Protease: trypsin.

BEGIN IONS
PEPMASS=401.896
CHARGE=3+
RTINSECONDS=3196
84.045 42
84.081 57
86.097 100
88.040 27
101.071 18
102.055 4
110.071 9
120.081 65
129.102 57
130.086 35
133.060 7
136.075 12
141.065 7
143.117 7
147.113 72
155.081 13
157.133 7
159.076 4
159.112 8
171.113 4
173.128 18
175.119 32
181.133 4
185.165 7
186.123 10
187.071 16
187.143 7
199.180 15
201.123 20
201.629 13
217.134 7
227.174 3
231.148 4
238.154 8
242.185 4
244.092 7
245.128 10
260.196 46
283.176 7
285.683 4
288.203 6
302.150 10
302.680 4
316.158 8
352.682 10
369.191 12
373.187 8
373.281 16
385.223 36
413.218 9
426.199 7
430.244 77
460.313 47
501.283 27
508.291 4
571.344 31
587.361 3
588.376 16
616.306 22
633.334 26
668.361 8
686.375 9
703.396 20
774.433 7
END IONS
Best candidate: KGPFADQSLLK
Confidence: 99%
Formula: C55H90N14O16 | Calculated mass: 1202.6659 Da | Intensity explained: 79% | Bond coverage: 9 of 10 | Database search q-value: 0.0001 | Precursor neutral mass: 1202.666 Da
Ion assignments: [(84.045, "imm(Q-NH3)"), (84.081, "imm(K-NH3)"), (86.097, "imm(L/I)"), (88.040, "imm(D)"), (101.071, "imm(Q)"), (120.081, "imm(F)"), (129.102, "y1-H2O"), (130.086, "y1-NH3"), (147.113, "y1"), (155.081, "internal-GP"), (159.076, "internal-AD-CO"), (173.128, "internal-SL-CO"), (186.123, "b2"), (187.071, "internal-AD"), (187.143, "y3++"), (199.180, "internal-LL-CO"), (201.123, "internal-SL"), (217.134, "internal-PF-CO"), (227.174, "internal-LL"), (242.185, "y2-H2O"), (244.092, "internal-DQ"), (245.128, "internal-PF"), (260.196, "y2"), (283.176, "b3"), (285.683, "y5-H2O++"), (302.150, "internal-GPF"), (373.187, "internal-GPFA"), (373.281, "y3"), (413.218, "b4-NH3"), (430.244, "b4"), (460.313, "y4"), (501.283, "b5"), (571.344, "y5-NH3"), (588.376, "y5"), (616.306, "b6"), (686.375, "y6-NH3"), (703.396, "y6"), (774.433, "y7")]